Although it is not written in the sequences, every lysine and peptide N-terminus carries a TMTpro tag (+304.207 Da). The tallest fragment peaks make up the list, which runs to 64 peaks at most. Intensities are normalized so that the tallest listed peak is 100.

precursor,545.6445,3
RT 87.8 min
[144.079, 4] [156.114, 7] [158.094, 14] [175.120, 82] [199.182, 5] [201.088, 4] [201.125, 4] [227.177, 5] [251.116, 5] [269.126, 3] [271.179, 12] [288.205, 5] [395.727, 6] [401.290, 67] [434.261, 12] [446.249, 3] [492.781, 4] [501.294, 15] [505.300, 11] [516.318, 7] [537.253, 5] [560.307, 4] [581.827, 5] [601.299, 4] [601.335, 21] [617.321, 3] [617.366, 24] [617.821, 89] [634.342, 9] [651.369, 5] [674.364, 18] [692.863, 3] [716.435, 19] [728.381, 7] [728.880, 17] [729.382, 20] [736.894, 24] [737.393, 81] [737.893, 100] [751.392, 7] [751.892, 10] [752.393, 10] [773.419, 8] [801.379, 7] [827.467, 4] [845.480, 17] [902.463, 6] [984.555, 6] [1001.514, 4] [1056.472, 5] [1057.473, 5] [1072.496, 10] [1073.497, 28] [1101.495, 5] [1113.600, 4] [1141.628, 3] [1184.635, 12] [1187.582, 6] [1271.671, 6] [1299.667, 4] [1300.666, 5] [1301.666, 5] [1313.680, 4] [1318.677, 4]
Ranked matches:
1. EAEREVTDLLR, confident, 99%
Modified residues: only the fixed ones
Molecular formula: C63[13C]7H120N18[15N]2O24
Monoisotopic mass: 1633.8960 Da
Explained intensity: 54%
Backbone bonds with an ion: 10 of 10
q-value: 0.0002
From protein: Laminin subunit gamma-1 (Lamc1, P02468)
Species: Mus musculus
Stretches of unproven order: none
Explained peaks:
175.120  y(1)
288.205  y(2)
401.290  y(3)
516.318  y(4)
617.366  y(5)
716.435  y(6)
845.480  y(7)
501.294  y(8)++
601.335  y(10)++
434.261  b(1)
505.300  b(2)
634.342  b(3)
395.727  b(4)++
560.307  b(7)++
617.821  b(8)++
674.364  b(9)++
158.094  y(1)-NH3
271.179  y(2)-NH3
827.467  y(7)-H2O
984.555  y(8)-NH3
492.781  y(8)-NH3++
1113.600  y(9)-NH3
1184.635  y(10)-NH3
773.419  b(4)-NH3
902.463  b(5)-NH3
199.182  internal-LL-CO
201.088  internal-AE
201.125  internal-VT
227.177  internal-LL

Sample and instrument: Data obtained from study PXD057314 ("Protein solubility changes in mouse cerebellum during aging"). The sample was taken from Mus musculus. The sample: run type: fraction series; material: cerebellum; fraction: 42. Proteins were cut into peptides with trypsin. Which instrument and fragmentation? Orbitrap Exploris 480 and HCD.